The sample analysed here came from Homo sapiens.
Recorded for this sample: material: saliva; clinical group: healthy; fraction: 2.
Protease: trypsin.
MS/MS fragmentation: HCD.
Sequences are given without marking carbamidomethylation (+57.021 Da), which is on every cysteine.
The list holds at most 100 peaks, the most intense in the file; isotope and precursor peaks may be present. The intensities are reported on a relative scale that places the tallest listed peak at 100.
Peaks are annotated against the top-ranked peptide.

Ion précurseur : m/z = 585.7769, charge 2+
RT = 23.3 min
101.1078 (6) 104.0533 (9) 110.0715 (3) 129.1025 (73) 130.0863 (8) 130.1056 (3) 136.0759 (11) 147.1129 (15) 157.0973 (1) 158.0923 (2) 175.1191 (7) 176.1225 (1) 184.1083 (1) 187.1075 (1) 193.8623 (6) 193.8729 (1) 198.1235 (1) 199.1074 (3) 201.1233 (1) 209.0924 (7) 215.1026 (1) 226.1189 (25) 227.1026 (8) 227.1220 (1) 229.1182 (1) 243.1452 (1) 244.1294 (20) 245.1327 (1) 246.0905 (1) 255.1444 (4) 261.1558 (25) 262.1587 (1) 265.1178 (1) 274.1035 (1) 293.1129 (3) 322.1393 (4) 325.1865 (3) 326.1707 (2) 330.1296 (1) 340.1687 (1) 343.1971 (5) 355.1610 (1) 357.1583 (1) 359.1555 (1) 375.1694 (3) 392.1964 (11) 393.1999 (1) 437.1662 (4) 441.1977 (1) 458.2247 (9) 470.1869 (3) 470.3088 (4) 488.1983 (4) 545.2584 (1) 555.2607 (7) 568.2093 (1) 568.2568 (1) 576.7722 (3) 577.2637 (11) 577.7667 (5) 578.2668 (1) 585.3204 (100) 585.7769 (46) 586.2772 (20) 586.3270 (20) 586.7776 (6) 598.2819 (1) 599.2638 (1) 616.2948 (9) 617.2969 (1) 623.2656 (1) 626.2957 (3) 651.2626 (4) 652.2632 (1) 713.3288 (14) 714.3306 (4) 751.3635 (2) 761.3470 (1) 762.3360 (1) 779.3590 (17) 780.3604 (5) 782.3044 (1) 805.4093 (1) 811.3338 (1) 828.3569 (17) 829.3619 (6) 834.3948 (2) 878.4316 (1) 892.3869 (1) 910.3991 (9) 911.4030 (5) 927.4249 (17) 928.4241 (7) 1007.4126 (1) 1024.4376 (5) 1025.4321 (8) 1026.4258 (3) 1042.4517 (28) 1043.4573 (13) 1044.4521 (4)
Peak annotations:
* 101.1078 = a1
* 104.0533 = M immonium
* 129.1025 = y1-H2O
* 130.0863 = y1-NH3
* 130.1056 = y1-H2O 13C
* 136.0759 = Y immonium
* 147.1129 = y1
* 187.1075 = internal DV-CO
* 215.1026 = internal DV
* 226.1189 = b2-H2O
* 227.1026 = b2-NH3
* 227.1220 = b2-H2O 13C
* 243.1452 = y2-H2O
* 244.1294 = b2
* 245.1327 = b2 13C
* 246.0905 = internal MN
* 261.1558 = y2
* 262.1587 = y2 13C
* 274.1035 = internal DSA
* 322.1393 = internal SAY
* 325.1865 = b3-H2O
* 326.1707 = b3-NH3
* 330.1296 = internal DVD
* 343.1971 = b3
* 375.1694 = y3-NH3
* 392.1964 = y3
* 393.1999 = y3 13C
* 437.1662 = internal DSAY
* 441.1977 = b4-NH3
* 458.2247 = b4
* 545.2584 = b5
* 555.2607 = y4
* 576.7722 = p-H2O^2
* 577.2637 = p-NH3^2
* 577.7667 = p-NH3^2 13C
* 578.2668 = p-NH3^2 13C2
* 585.7769 = p^2
* 586.2772 = p^2 13C
* 586.7776 = p^2 13C2
* 598.2819 = b6-H2O
* 599.2638 = b6-NH3
* 616.2948 = b6
* 617.2969 = b6 13C
* 626.2957 = y5
* 713.3288 = y6
* 714.3306 = y6 13C
* 751.3635 = a7
* 761.3470 = b7-H2O
* 762.3360 = b7-NH3
* 779.3590 = b7
* 780.3604 = b7 13C
* 811.3338 = y7-NH3
* 828.3569 = y7
* 829.3619 = y7 13C
* 892.3869 = b8-H2O
* 910.3991 = b8
* 911.4030 = b8 13C
* 927.4249 = y8
* 928.4241 = y8 13C
* 1007.4126 = b9-NH3
* 1024.4376 = b9
* 1025.4321 = y9-NH3
* 1042.4517 = y9
* 1043.4573 = y9 13C
* 1044.4521 = y9 13C2
Potential peptides:
1) KDVDSAYMNK: near certain, 99%
Modifications: none | Elemental formula: C49H79N13O18S | Backbone bonds with an ion: 9 of 9 | Source protein: Keratin, type II cytoskeletal 3 (KRT3, P12035) | Protein positions: 309-318 | Taxon: Homo sapiens | Neutral mass: 1169.539 Da | Stretches of unproven order: none